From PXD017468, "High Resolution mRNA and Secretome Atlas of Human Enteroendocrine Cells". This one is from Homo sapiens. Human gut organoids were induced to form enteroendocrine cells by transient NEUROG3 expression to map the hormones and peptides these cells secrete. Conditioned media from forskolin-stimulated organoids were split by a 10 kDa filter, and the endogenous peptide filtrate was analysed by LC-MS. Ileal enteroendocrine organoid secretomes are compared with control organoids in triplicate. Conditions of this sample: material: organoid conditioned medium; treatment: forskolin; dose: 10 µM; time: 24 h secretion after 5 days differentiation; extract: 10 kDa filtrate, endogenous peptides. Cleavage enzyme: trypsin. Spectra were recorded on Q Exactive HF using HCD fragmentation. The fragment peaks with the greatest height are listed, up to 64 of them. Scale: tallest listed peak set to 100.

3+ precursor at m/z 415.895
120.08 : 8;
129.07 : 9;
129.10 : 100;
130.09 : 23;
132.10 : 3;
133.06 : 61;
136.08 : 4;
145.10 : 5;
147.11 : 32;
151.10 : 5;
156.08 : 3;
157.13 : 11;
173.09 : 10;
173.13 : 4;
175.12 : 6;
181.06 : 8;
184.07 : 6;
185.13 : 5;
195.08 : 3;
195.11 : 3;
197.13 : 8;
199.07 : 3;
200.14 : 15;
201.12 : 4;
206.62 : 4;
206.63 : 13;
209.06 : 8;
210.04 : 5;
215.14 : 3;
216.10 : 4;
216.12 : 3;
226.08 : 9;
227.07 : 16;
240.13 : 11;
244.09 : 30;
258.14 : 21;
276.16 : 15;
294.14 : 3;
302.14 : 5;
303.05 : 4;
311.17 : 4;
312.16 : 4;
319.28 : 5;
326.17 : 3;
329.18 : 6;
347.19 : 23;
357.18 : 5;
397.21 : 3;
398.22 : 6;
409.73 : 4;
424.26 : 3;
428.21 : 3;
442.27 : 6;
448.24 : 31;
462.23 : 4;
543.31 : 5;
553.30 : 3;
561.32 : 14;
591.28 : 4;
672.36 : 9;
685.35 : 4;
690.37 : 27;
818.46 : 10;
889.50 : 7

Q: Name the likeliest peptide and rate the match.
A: DQLAKELTAEK, almost certain

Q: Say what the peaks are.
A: y1-H2O = 129.10, y1-NH3 = 130.09, int. TA-CO = 145.10, y1 = 147.11, int. LA-CO = 157.13, int. TA = 173.09, int. LA = 185.13, int. LT-H2O = 197.13, int. AK = 200.14, int. LT = 215.14, a2 = 216.10, b2-H2O = 226.08, b2-NH3 = 227.07, b2 = 244.09, y2-H2O = 258.14, y2 = 276.16, int. TAE = 302.14, a3 = 329.18, y3 = 347.19, b3 = 357.18, y7++ = 409.73, b4 = 428.21, int. LAKE = 442.27, y4 = 448.24, y5-H2O = 543.31, y5 = 561.32, y6-H2O = 672.36, b6 = 685.35, y6 = 690.37, y7 = 818.46, y8 = 889.50

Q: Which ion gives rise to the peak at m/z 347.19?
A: m/z 347.19 corresponds to y3, i.e. the last 3 residues (AEK), charge 1+.

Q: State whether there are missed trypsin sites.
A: Missed cleavages: 1; C-terminal to K5.

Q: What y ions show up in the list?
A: y1, y2, y3, y4, y5, y6, y7 and y8.

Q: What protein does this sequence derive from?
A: Chromogranin-A (CHGA, P10645), residues 346 to 356.